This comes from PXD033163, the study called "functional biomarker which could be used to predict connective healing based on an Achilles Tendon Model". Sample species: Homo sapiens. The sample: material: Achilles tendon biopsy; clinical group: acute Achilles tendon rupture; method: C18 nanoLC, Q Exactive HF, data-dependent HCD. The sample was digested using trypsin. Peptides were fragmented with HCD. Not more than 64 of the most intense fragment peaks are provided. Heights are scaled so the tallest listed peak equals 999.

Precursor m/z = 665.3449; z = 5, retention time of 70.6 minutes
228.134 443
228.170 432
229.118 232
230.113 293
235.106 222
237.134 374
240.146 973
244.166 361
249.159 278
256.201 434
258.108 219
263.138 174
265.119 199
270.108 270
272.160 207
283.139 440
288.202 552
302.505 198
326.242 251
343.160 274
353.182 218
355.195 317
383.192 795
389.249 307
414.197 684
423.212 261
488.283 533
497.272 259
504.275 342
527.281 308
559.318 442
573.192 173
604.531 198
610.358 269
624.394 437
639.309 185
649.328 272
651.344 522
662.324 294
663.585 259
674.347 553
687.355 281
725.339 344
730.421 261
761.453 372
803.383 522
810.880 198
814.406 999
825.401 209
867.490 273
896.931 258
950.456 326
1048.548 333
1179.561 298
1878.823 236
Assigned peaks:
288.20 → y2 +LR
624.39 → y5 +AHK
761.45 → y6 +H
228.13 → b2 +(cam)-VA
343.16 → b3 +D
414.20 → b4 +A
527.28 → b5 +L
Suggested sequence: (cam)-VADALTNAVAHVDDMPNALSALSDLHAHKLR
Certainty: very low, 35%
Measured neutral mass: 3321.688 Da